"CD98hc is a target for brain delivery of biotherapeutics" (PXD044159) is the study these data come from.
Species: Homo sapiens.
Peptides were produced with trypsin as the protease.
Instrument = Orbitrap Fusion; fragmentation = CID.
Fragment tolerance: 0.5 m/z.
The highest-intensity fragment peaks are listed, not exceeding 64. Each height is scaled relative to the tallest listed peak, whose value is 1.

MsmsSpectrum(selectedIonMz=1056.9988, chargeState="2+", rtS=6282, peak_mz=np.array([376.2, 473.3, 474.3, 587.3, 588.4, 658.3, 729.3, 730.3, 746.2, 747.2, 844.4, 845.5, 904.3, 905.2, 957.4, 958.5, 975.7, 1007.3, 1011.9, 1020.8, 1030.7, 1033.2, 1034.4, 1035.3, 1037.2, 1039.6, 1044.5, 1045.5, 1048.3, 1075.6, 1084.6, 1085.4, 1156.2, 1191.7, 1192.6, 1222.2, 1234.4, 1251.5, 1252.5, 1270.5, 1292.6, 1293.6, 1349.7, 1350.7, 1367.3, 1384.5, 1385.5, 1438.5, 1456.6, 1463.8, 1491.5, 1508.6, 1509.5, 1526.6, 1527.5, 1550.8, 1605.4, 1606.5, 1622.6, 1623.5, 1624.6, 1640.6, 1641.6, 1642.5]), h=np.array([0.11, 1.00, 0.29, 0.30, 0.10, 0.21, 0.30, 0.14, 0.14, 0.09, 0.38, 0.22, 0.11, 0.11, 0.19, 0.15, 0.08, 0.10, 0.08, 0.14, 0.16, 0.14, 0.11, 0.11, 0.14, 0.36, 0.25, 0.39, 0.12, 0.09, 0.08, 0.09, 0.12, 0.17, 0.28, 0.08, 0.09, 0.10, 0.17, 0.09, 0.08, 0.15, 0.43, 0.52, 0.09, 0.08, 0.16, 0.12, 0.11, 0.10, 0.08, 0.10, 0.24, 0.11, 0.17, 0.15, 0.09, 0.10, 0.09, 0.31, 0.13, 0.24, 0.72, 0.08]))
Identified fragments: 376.2 [y1 +K[TMT6plex]] | 473.3 [y2 +P] | 587.3 [y3 +N] | 658.3 [y4 +A] | 729.3 [y5 +A] | 844.4 [y6 +D] | 957.4 [y7 +L] | 1044.5 [y8 +S] | 1191.7 [y9 +F] | 1292.6 [y10 +T] | 1349.7 [y11 +G] | 1384.5 [b12] | 1526.6 [b14 +AA] | 1640.6 [b15 +N] | 746.2 [b6-H2O] | 904.3 [b8-H2O] | 905.2 [b8-NH3] | 1251.5 [b11-H2O] | 1438.5 [b13-NH3] | 1508.6 [b14-H2O] | 1509.5 [b14-NH3] | 1622.6 [b15-H2O] | 1623.5 [b15-NH3] | 474.3 [y2 isotope] | 588.4 [y3 isotope] | 730.3 [y5 isotope] | 845.5 [y6 isotope] | 958.5 [y7 isotope] | 1624.6 [b15-NH3 isotope]
Matches:
#1 C[Carbamidomethyl]DQC[Carbamidomethyl]SLGTFSLDAANPK[TMT6plex] - 99%
Mods: carbamidomethylation on C1, carbamidomethylation on C4 and a TMT 6/10/11-plex tag on K17
Calculated mass: 2111.9819 Da
Mass error: +0.6 ppm
Cleavages seen: 11 of 16
Protein match: Laminin subunit alpha-5 (LAMA5, O15230)
Residues: 1607-1623
Observed mass: 2111.983 Da
Order taken from the database: C1-L6